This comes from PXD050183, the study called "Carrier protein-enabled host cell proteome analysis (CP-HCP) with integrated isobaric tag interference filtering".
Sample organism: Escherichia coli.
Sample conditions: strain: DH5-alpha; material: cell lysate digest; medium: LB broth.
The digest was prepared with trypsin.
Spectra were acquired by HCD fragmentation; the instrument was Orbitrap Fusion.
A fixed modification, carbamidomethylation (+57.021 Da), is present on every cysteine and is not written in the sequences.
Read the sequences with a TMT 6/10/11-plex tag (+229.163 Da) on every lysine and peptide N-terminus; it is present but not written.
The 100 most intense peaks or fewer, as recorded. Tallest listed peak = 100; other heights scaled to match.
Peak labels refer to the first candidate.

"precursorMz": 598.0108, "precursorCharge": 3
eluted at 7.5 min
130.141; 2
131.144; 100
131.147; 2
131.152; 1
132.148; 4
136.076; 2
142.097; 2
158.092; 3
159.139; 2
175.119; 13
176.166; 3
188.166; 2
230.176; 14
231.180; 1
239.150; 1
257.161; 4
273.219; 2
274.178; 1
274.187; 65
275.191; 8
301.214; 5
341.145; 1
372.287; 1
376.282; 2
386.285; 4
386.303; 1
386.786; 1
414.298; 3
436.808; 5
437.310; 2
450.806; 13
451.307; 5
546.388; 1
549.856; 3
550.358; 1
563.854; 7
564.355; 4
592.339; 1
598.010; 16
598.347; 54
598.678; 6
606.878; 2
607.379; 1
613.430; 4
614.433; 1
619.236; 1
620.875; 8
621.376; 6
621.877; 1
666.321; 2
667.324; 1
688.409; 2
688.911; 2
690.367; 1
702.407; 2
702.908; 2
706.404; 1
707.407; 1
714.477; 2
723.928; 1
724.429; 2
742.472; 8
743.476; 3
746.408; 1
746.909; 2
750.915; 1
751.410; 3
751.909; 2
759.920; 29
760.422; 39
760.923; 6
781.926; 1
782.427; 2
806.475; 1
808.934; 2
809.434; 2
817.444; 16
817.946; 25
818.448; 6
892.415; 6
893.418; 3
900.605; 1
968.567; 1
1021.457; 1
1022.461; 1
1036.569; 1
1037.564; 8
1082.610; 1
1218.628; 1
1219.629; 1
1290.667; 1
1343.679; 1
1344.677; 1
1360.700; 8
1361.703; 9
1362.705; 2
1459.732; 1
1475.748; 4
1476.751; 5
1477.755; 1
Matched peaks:
ion	m/z
y1 +R	175.119
y2 +V	274.187
y5 +NYD	666.321
y7 +PE	892.415
y8 +E	1021.457
y10^2 +LK	746.408
b1 +A	301.214
b2 +L	414.298
b3^2 +K	386.285
b4 +E	900.605
b4^2	450.806
b6^2 +PE	563.854
b7^2 +N	620.875
b8^2 +Y	702.407
b9^2 +D	759.920
b10^2 +V	809.434
y1-NH3	158.092
y2-NH3	257.161
y9-H2O	1360.700
y9-NH3	1361.703
b9-H2O^2	750.915
b9-NH3^2	751.410
a1	273.219
a2	386.303
prec-NH3^3	592.339
prec^3	598.010
internal PEN	341.145
Imm-Y	136.076
tag reporter	130.141
tag reporter	131.144
tag reporter	131.147
tag reporter 13C	132.148
y2 13C	275.191
b3^2 13C	386.786
b4^2 13C	451.307
b6^2 13C	564.355
b7^2 13C	621.376
b7^2 13C2	621.877
y5 13C	667.324
b8^2 13C	702.908
y10^2 13C	746.909
b9-NH3^2 13C	751.909
b9^2 13C	760.422
b9^2 13C2	760.923
y7 13C	893.418
y8 13C	1022.461
y9-NH3 13C	1362.705
Top candidate: ALKEPENYDVR
Certainty: almost certain, 99%
Modified residues: only the fixed ones
Formula: C74[13C]8H132N18[15N]2O24
Calculated monoisotopic mass: 1790.9932 Da
Precursor mass error: +9.7 ppm
Matched intensity: 65%
Backbone bonds with an ion: 9 of 10
Protein's organism: Escherichia coli